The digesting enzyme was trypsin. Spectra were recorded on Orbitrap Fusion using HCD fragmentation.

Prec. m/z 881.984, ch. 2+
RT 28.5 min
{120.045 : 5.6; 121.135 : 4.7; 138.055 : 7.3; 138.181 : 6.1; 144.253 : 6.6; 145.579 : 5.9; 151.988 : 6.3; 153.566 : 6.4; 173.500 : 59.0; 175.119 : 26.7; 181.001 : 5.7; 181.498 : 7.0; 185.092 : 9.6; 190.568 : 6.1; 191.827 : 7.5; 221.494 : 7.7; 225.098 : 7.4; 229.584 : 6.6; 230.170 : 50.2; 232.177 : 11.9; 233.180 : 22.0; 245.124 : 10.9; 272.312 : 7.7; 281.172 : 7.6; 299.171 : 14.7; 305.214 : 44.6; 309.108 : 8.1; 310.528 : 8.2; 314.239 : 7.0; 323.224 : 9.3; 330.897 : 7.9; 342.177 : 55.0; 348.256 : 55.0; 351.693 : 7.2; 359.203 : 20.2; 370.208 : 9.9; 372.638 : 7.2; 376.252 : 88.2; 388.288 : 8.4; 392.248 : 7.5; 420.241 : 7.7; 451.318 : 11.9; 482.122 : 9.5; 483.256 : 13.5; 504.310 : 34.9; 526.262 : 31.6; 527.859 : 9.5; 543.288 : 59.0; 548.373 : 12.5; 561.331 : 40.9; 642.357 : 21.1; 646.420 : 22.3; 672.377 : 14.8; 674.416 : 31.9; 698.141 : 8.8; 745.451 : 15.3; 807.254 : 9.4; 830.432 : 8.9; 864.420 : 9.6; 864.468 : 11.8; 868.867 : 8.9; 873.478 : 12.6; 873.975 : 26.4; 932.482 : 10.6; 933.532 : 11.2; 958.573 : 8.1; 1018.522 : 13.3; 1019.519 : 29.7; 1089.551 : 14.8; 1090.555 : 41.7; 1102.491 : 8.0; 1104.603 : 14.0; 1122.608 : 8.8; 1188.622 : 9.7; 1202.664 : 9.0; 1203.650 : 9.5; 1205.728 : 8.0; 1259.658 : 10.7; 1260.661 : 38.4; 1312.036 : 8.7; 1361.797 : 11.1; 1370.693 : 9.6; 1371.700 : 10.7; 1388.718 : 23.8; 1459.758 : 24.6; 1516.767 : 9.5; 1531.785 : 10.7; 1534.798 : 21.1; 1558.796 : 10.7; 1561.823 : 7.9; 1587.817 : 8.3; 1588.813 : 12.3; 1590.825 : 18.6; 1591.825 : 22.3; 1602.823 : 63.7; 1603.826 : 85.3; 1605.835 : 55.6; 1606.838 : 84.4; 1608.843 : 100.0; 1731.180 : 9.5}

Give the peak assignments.
175.119 → y1
245.124 → y2-NH3
299.171 → int(QGL)
305.214 → tag ion
342.177 → y3-NH3
348.256 → a1
359.203 → y3
370.208 → int(QGLA)
376.252 → b1
504.310 → b2
526.262 → y5-NH3
543.288 → y5
561.331 → b3
642.357 → y6
646.420 → a4
674.416 → b4
745.451 → b5
830.432 → y8
873.478 → prec-NH3++
933.532 → b7
1018.522 → y10
1089.551 → y11
1202.664 → b10-H2O
1203.650 → b10-NH3
1259.658 → y13
1370.693 → y14-NH3
1371.700 → y14-NH3 isotope

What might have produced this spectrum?
[+304.2071]-AQGLASTSTVPSPSR 99%

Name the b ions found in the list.
b1, b2, b3, b4, b5 and b7.